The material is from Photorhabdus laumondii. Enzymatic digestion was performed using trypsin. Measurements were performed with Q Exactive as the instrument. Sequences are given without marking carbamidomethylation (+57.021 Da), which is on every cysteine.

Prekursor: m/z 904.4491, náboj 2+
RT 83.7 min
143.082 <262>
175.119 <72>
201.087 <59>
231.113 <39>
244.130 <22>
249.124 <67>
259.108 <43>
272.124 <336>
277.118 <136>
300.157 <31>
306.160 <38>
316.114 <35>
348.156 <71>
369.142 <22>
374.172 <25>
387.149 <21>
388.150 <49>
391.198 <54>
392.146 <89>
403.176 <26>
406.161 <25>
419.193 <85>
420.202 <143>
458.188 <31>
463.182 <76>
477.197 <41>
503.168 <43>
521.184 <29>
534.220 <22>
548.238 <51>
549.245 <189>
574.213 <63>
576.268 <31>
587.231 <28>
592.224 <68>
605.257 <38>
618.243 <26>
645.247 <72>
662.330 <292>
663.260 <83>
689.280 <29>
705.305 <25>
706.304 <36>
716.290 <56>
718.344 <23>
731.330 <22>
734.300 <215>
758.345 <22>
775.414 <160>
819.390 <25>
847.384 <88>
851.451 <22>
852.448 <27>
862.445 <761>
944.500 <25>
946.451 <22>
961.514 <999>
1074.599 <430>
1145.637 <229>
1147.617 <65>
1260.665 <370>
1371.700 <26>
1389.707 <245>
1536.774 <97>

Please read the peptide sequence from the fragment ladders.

The precursor sits at m/z 904.4491 with charge 2+, so the neutral mass is 1806.884 Da.

Here is the y series, read from the C-terminus and starting from water plus a proton (19.018):
y1 175.119: +156.101 = R
y2 306.160: +131.041 = M
y3 420.202: +114.042 = N
y4 549.245: +129.043 = E
y5 662.330: +113.085 = L/I
y6 775.414: +113.084 = L/I
y7 862.445: +87.031 = S
y8 961.514: +99.069 = V
y9 1074.599: +113.085 = L/I
y10 1145.637: +71.038 = A
y11 1260.665: +115.028 = D
y12 1389.707: +129.042 = E
y13 1536.774: +147.067 = F
The last y ion falls 271.12 short of MH+, which corresponds to a gap (could be D + R, in either order)

b ions: N-terminus first, starting mass one proton (1.007):
b2 143.082: +142.075 = perhaps A + A
b3 272.124: +129.042 = E
b4 419.193: +147.069 = F
b5 548.238: +129.045 = E
b6 663.260: +115.022 = D
b7 734.300: +71.040 = A
b8 847.384: +113.084 = L/I
b9 946.451: +99.067 = V

That gives [142.075]EFEDALVSLLENMR; these steps do not settle the rest. Read L as L or I.

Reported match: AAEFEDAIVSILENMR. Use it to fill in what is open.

The gap of 142.075 is AA, calculated 142.074.
The peptide's calculated mass is 1806.882 Da.

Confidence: secure, 99%
Annotated peaks: b2 = 143.082, y1 = 175.119, internal-AE = 201.087, a3 = 244.130, internal-EF-CO = 249.124, internal-EF-H2O = 259.108, b3 = 272.124, internal-EF = 277.118, internal-DAI = 300.157, y2 = 306.160, internal-EDA = 316.114, internal-AEF = 348.156, internal-EFE-H2O = 388.150, a4 = 391.198, internal-FED = 392.146, y3-NH3 = 403.176, internal-EFE = 406.161, b4 = 419.193, y3 = 420.202, internal-FEDA = 463.182, internal-AEFE = 477.197, internal-EFED = 521.184, b5 = 548.238, y4 = 549.245, b6-H2O = 645.247, y5 = 662.330, b6 = 663.260, a7 = 706.304, b7-H2O = 716.290, b7 = 734.300, y6 = 775.414, a8 = 819.390, b8 = 847.384, y7 = 862.445, b9 = 946.451, y8 = 961.514, y9 = 1074.599, y10 = 1145.637, y11 = 1260.665, y12-H2O = 1371.700, y12 = 1389.707, y13 = 1536.774